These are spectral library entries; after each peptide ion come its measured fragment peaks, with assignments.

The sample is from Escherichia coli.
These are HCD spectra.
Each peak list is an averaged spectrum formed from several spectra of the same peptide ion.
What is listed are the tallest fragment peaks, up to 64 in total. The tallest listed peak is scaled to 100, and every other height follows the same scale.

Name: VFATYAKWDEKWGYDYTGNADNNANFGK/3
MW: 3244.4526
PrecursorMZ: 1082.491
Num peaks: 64
120.063 4
120.079 2 imm F
129.100 3 y1-H2O+
130.063 4
130.085 1 y1-NH3+
132.079 1
136.074 11 imm Y
136.084 1
147.111 3 y1+
147.960 2
147.973 5
148.084 3
159.089 9 imm W
170.058 2
175.117 5
186.122 1 y2-H2O+
187.142 2
204.132 8 y2+
215.137 2
227.079 3
244.107 9
251.100 2
274.187 2
332.191 1
336.119 2 int GYD
351.202 6 y3+
362.150 3
390.140 1
448.217 1 y4-NH3+
465.245 5 y4+
477.177 2
505.171 6
522.197 7 int WGYD
536.283 4 y5+
640.238 2
685.259 2
688.365 1
764.370 4 y7+
768.293 1
769.294 1
801.378 1
879.392 5 y8+
933.503 7
936.877 2
944.896 1 y17-H2O++
945.396 3 y17-NH3++
950.433 5 y9+
953.902 9 y17++
964.472 1
1064.470 3 y10+
1079.032 2
1079.544 8
1080.550 74
1094.521 1
1104.475 2 y11-NH3+
1121.496 10 y11+
1205.516 2 y12-NH3+
1222.546 9 y12+
1313.715 2
1331.714 100
1385.609 3 y13+
1387.688 2
1464.655 1 y25++
1500.633 2 y14+
Assignment confidence: very high